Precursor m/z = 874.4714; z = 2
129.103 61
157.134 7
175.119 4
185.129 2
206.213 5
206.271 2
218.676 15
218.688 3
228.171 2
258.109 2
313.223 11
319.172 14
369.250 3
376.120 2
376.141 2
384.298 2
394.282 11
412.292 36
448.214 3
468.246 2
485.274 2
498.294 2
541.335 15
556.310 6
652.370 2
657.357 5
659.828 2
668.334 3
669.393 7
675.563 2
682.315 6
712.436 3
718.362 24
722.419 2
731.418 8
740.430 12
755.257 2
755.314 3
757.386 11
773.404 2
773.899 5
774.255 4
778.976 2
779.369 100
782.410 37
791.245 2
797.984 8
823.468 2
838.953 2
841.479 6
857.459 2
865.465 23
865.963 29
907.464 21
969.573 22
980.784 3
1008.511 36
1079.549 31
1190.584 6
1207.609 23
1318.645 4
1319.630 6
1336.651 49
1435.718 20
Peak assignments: y1 +R (175.119), y3 +SG (319.172), y4 +E (448.214), y6 +SF (682.315), y7 +P (779.369), y8 +K (907.464), y9 +T (1008.511), y10 +A (1079.549), y11 +Q (1207.609), y12 +E (1336.651), y13 +V (1435.718), y13^2+ (718.362), y14^2+ +K (782.410), y15^2+ +I (838.953), b2 +AI (185.129), b3 +K (313.223), b4 +V (412.292), b5 +E (541.335), b6 +Q (669.393), b7 +A (740.430), b8 +T (841.479), b9 +K (969.573), y11-NH3 (1190.584), y12-H2O (1318.645), y12-NH3 (1319.630), y12-H2O^2+ (659.828), y14-H2O^2+ (773.404), y14-NH3^2+ (773.899), b4-H2O (394.282), b6-NH3 (652.370), b7-H2O (722.419), b8-H2O (823.468), a2 (157.134), a4 (384.298), a7 (712.436), parent-H2O^2+ (865.465), parent-NH3^2+ (865.963), KV internal (228.171), EQ internal (258.109), KVEQ internal (485.274)
Candidates, best first:
1. AIKVEQATKPSFESGR 0.99
Mods: none
Elemental formula: C76H126N22O25
Error: +1.0 ppm
Intensity explained: 79%
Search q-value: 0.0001
Source protein: RNA-binding motif protein, X chromosome (RBMX, P38159)
Protein's organism: Homo sapiens
Measured neutral mass: 1746.928 Da
Residues the ladder does not order: S11-F12, S14-G15

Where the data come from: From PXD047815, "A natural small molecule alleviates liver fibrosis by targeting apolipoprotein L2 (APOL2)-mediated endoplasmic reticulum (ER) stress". Origin (species): Homo sapiens. Sample details: strain: LX-2; material: cell lysate; treatment: TGF-β1. Proteolysis was carried out with trypsin. Acquisition details: instrument Q Exactive, fragmentation HCD.